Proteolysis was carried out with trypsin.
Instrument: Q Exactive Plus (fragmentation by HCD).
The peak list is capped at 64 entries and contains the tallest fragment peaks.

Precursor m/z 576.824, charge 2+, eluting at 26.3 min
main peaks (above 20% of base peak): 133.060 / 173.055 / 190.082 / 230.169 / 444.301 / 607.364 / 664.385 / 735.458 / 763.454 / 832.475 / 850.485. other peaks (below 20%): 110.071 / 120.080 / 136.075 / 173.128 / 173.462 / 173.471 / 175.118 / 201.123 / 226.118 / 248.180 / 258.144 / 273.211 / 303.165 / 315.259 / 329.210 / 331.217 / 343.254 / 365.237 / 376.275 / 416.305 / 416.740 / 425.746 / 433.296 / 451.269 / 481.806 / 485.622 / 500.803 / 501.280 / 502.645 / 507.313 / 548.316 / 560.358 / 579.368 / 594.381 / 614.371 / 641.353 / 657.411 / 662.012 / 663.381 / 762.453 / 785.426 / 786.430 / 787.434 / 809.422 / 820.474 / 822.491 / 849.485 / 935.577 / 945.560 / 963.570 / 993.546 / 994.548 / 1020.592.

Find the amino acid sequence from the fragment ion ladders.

The precursor appears at m/z 576.824 with charge 2+; its neutral mass is 1151.633 Da.

y ladder (C-terminus first), start = water + proton (19.018):
y1 133.060: +114.042 = N
y2 190.082: +57.022 = G
y3 303.165: +113.083 = L/I
Subtract the last y ion from the whole peptide (MH+): 849.48 = residues not identified by this step

Starting from a proton (1.007), the b series reads from the N-terminus:
b1 331.217: +330.210 = T with the terminal +229.16
b2 444.301: +113.084 = L/I
b3 607.364: +163.063 = Y
b4 664.385: +57.021 = G
b5 763.454: +99.069 = V
b6 850.485: +87.031 = S
b7 963.570: +113.085 = L/I
b8 1020.592: +57.022 = G
From the final b ion to the whole peptide (MH+ minus water): 114.04 = N

Result: (tmt)-TLYGVSIGN, 1151.639 Da (calculated). The steps do not tell L from I, so the letters chosen there are not shown by the ladders.

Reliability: near certain, 99%
Identified fragments: y1 133.060; y2 190.082; y3 303.165; b1 331.217; b2 444.301; b3 607.364; b4 664.385; b5 763.454; b6 850.485; b7 963.570; b8 1020.592; y2-NH3 173.055; b6-H2O 832.475; b7-H2O 945.560; a2 416.305; a3 579.368; a5 735.458; a6 822.491; a7 935.577; internal SI-CO 173.128; internal SI 201.123; internal SIG 258.144; imm(Y) 136.075; cleaved tag 230.169